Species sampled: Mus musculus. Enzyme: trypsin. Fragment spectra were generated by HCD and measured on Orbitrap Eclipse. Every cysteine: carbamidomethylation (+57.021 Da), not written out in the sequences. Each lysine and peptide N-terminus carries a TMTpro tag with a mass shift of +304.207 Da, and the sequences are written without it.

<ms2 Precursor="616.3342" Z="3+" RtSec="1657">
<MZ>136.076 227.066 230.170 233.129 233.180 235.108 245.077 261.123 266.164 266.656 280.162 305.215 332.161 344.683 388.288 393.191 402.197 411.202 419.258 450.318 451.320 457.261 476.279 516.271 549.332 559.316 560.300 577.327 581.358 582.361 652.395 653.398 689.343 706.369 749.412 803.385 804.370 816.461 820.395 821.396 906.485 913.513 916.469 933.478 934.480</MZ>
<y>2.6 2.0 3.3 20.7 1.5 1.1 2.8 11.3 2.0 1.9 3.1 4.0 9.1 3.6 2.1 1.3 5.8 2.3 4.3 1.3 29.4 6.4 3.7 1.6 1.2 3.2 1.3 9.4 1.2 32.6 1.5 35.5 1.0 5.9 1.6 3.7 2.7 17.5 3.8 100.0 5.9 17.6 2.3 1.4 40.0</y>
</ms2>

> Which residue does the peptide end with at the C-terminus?
Lysine [K].

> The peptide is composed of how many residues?
Length: 11 residues.

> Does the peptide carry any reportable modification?
None.

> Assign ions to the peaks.
y(1) at 451.320, y(2) at 582.361, y(3) at 653.398, y(4) at 816.461, y(5) at 913.513, y(5)(2+) at 457.261, b(1) at 419.258, b(2) at 476.279, b(3) at 577.327, b(4) at 706.369, b(5) at 821.396, b(6) at 934.480, b(3)-H2O at 559.316, b(3)-NH3 at 560.300, b(4)-NH3 at 689.343, b(5)-H2O at 803.385, b(5)-NH3 at 804.370, b(6)-H2O at 916.469, a(3) at 549.332, a(6) at 906.485, ED-H2O internal at 227.066, PY-CO internal at 233.129, YA internal at 235.108, ED internal at 245.077, PY internal at 261.123, PYA internal at 332.161, immonium Y at 136.076, tag ion at 305.215

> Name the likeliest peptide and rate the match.
NGTEDLPYAMK - high, 99%

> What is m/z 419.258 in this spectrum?
m/z 419.258 is identified as b(1), representing the first residue (N), charge 1+.

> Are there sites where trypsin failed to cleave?
Missed cleavages: none.

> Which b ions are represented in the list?
b1, b2, b3, b4, b5 and b6.